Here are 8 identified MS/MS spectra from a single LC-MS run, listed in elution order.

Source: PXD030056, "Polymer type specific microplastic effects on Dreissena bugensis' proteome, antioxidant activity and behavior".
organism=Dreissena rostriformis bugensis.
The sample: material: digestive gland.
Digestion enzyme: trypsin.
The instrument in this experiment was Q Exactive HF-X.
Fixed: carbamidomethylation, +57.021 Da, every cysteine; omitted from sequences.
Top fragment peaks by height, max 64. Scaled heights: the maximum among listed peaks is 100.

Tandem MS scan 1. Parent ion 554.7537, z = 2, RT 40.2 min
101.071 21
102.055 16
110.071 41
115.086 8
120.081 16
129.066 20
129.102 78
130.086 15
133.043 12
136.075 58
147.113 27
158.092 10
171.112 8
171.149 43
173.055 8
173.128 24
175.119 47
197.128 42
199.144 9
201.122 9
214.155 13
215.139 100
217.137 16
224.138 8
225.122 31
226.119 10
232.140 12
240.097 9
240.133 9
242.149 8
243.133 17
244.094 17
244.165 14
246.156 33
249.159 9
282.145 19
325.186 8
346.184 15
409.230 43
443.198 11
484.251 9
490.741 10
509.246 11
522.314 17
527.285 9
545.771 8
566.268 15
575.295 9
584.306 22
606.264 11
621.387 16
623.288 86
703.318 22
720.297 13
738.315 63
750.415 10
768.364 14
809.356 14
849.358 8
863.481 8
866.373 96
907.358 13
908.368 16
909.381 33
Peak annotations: 101.07: int GA-CO, 102.06: a1, 129.07: int GA, 136.08: Y immonium, 158.09: y1-NH3, 171.11: int IG, 173.06: int DG, 175.12: y1, 215.14: a2, 225.12: b2-H2O, 232.14: y2, 242.15: int IGA, 243.13: b2, 244.09: int GAD, 282.15: b3-H2O, 346.18: y3, 509.25: y4, 566.27: y5, 606.26: y6-NH3, 623.29: y6, 738.32: y7, 809.36: y8, 866.37: y9
Putative IDs:
- EIGADGGYNGR | 99%
Molecular formula: C45H69N15O18; Matched intensity: 49%; Precursor neutral mass: 1107.493 Da

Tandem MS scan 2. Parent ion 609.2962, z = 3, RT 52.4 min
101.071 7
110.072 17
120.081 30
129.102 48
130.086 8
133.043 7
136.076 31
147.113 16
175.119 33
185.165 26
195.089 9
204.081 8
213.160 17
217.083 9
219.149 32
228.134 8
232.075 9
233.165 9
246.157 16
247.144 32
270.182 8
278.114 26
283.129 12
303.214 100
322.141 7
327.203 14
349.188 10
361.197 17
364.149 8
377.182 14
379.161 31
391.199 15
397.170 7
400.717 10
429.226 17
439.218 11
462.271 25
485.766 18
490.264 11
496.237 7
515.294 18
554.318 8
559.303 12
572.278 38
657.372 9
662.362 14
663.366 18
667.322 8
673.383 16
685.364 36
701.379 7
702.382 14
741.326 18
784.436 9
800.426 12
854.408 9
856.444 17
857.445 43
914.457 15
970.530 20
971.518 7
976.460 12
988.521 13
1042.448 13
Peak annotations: 101.07: Q immonium, 129.10: y1-H2O, 130.09: y1-NH3, 133.04: C(cam) immonium, 136.08: Y immonium, 147.11: y1, 439.22: y3, 572.28: b5, 657.37: a6, 685.36: b6, 784.44: b7, 1042.45: y8
Putative IDs:
- RTQGEIVSCQEVYEK | 90%
Molecular formula: C76H124N22O28S; Matched intensity: 21%; Precursor neutral mass: 1824.867 Da
Further peaks fit a co-eluting peptide: VFIGHFPDKR [z=2] - 175.12: y1, 247.14: b2, 303.21: y2, 515.29: y4, 662.36: y5, 701.38: b6, 856.44: y7

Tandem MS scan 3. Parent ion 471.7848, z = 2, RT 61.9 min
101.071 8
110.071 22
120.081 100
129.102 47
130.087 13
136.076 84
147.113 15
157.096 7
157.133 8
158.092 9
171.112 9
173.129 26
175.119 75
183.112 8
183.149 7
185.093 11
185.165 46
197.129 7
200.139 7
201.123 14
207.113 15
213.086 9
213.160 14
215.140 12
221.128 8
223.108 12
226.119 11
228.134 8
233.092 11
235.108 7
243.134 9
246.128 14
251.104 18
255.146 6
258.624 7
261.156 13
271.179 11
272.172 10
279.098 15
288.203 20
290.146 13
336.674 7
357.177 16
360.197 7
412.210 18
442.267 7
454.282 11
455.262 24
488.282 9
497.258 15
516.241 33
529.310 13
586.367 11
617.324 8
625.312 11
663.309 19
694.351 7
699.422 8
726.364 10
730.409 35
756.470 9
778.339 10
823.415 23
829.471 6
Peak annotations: 129.10: y1-H2O, 130.09: y1-NH3, 147.11: y1, 185.17: a2, 213.16: b2, 261.16: y2, 488.28: y4, 617.32: y5, 730.41: y6, 829.47: y7
Putative IDs:
- IVLENINK | 90%
Molecular formula: C42H75N11O13; Matched intensity: 19%; Precursor neutral mass: 941.555 Da

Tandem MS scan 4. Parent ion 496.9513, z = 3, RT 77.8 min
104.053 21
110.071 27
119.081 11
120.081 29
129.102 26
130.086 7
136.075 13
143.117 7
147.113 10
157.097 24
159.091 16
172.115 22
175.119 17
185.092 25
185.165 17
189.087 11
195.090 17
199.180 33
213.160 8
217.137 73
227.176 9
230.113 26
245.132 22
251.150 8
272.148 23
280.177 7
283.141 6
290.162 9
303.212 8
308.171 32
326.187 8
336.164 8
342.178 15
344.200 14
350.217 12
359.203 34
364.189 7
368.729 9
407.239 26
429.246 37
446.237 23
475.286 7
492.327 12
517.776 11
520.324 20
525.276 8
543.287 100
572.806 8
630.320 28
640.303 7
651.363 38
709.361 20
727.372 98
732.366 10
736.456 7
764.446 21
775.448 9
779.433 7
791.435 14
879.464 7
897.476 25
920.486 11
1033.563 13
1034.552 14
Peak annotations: 120.08: F immonium, 129.10: y1-H2O, 130.09: y1-NH3, 147.11: y1, 199.18: a2, 227.18: b2, 429.25: y4, 572.81: y10-NH3++, 791.44: y7, 920.49: y8, 1033.56: y9
Putative IDs:
- LLTQLESFKPGQK | 90%
Molecular formula: C68H113N17O20; Matched intensity: 16%; Precursor neutral mass: 1487.832 Da

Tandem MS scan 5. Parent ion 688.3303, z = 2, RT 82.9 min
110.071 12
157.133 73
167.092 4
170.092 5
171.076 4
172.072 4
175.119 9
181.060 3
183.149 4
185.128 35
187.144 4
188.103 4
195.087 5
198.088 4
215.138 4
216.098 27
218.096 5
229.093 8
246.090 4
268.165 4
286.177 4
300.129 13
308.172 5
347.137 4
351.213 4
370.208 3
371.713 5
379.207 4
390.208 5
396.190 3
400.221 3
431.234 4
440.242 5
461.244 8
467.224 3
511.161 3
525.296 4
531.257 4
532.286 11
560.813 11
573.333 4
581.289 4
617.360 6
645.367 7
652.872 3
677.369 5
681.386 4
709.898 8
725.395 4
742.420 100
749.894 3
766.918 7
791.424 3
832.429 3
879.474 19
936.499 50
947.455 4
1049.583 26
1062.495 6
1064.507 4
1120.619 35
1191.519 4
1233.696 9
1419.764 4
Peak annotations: 157.13: a2, 175.12: y1, 185.13: b2, 286.18: a3, 573.33: y5, 947.46: y8, 1062.50: y9, 1191.52: y10
Putative IDs:
- ALEDCVDEGLVR | 90%
Molecular formula: C56H94N16O22S; Matched intensity: 21%; Precursor neutral mass: 1374.646 Da

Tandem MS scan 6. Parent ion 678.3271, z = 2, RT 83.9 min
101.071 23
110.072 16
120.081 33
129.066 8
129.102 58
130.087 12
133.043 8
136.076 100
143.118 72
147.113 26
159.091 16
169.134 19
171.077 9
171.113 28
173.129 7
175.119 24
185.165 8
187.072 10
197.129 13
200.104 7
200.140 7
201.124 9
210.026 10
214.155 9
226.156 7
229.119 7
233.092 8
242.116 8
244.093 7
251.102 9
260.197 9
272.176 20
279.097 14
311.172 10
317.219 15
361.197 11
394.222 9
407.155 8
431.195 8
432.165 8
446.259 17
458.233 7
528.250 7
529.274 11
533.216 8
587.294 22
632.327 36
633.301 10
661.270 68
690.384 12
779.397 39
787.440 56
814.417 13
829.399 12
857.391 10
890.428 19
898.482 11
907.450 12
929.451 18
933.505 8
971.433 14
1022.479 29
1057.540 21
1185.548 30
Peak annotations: 101.07: Q immonium, 120.08: F immonium, 129.10: y1-H2O, 130.09: y1-NH3, 136.08: Y immonium, 143.12: a2, 147.11: y1, 171.11: b2, 187.07: int GE, 244.09: int DQ, 251.10: int YD-CO, 260.20: y2, 279.10: int YD, 317.22: y3, 407.16: int YDQ, 431.20: b4-H2O, 446.26: y4, 632.33: y6, 779.40: y7, 890.43: y8-NH3, 907.45: y8, 1022.48: y9, 1185.55: y10
Putative IDs:
- AVYDQFGEEGLK | 99%
Molecular formula: C61H90N14O21; Matched intensity: 52%; Precursor neutral mass: 1354.640 Da

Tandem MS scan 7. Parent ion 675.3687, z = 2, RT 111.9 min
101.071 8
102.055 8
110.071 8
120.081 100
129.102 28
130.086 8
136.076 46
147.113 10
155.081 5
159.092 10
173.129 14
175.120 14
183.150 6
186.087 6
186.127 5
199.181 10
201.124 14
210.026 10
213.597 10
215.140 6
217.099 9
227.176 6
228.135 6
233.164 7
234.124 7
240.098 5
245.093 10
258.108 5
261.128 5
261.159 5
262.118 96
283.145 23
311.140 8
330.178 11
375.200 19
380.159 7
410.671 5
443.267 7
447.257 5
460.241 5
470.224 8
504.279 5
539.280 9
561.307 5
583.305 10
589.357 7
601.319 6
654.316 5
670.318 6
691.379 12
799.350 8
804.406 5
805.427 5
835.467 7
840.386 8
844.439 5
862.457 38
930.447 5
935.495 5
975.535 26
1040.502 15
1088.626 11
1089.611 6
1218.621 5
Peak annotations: 120.08: F immonium, 129.10: y1-H2O, 130.09: y1-NH3, 147.11: y1, 199.18: int II-CO, 215.14: int TL, 227.18: int II, 228.14: int NI, 234.12: a2, 245.09: b2-NH3, 262.12: b2, 375.20: b3, 589.36: y5, 805.43: y7, 844.44: y8-H2O, 862.46: y8, 975.54: y9, 1088.63: y10
Putative IDs:
- FNIIGTDTLIDK | 99%
Molecular formula: C61H100N14O20; Matched intensity: 50%; Precursor neutral mass: 1348.723 Da

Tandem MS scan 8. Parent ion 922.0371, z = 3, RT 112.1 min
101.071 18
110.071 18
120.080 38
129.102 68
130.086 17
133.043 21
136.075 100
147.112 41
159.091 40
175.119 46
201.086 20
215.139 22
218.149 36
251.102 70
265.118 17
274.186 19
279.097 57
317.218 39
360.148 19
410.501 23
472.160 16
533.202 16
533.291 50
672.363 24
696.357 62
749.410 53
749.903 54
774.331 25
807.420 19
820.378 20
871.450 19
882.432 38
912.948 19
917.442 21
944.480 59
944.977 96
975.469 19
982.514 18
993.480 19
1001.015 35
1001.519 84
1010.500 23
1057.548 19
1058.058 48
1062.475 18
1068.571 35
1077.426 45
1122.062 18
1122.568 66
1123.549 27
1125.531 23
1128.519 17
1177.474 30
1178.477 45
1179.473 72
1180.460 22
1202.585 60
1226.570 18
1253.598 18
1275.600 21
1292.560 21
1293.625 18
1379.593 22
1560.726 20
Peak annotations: 101.07: Q immonium, 129.10: y1-H2O, 130.09: y1-NH3, 133.04: C(cam) immonium, 136.08: Y immonium, 147.11: y1, 159.09: W immonium, 218.15: y2, 251.10: a2, 279.10: b2, 317.22: y3, 533.29: y5, 696.36: y6, 882.43: y7, 993.48: y8-NH3, 1010.50: y8, 1125.53: y9, 1226.57: y10
Putative IDs:
- YDSSMTEYTGQDCTDQWYSEVAK | 90%
Molecular formula: C117H166N28O46S2; Matched intensity: 34%; Precursor neutral mass: 2763.089 Da